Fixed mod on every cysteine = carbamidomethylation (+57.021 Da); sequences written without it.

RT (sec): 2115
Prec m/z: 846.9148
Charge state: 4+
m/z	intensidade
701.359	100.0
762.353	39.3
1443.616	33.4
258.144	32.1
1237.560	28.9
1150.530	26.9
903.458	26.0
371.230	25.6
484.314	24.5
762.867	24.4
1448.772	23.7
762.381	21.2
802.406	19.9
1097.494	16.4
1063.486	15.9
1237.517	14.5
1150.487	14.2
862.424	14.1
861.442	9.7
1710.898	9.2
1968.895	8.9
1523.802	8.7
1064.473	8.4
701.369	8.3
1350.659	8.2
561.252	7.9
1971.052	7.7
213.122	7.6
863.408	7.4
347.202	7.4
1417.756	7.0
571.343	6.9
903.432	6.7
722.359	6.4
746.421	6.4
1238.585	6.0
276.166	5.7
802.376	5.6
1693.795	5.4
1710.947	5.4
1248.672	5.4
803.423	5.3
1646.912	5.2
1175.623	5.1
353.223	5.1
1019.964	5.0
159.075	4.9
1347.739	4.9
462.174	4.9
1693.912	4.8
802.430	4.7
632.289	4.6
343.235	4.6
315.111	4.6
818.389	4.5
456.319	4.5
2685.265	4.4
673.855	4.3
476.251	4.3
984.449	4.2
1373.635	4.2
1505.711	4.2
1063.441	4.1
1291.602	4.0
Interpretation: SAVLISSKPGCFVAGADINM[+15.9949]LSSCTTPQEATR
P(correct): 99%
Other candidates: none
PTMs: oxidation on M20; Calculated mass: 3383.6160 Da; Explained intensity: 49%; Bond coverage: 16 of 31; From protein: Trifunctional enzyme subunit alpha, mitochondrial (Hadha, Q8BMS1); Taxon: Mus musculus; Precursor neutral mass: 3383.630 Da; Residues the ladder does not order: S1-A2, S7-V13, G15-L21, P27-Q28, T31-R32
Identified fragments: 276.166 (y2), 347.202 (y3), 476.251 (y4), 701.359 (y6), 802.406 (y7), 903.458 (y8), 1063.486 (y9), 1150.530 (y10), 1237.560 (y11), 984.449 (y18++), 1019.964 (y19++), 159.075 (b2), 258.144 (b3), 371.230 (b4), 484.314 (b5), 571.343 (b6), 673.855 (b13++), 1417.756 (b14), 353.223 (b4-H2O), 343.235 (a4), 456.319 (a5), 315.111 (int PGC), 561.252 (int PGCFV), 632.289 (int PGCFVA)

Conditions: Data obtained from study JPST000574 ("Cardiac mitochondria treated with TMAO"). This one is from Mus musculus. The sample: run type: fraction series; material: cardiac mitochondria; extract: SDS-PAGE in-gel tryptic digest. The digest was prepared with trypsin. Spectrometer: TripleTOF 5600.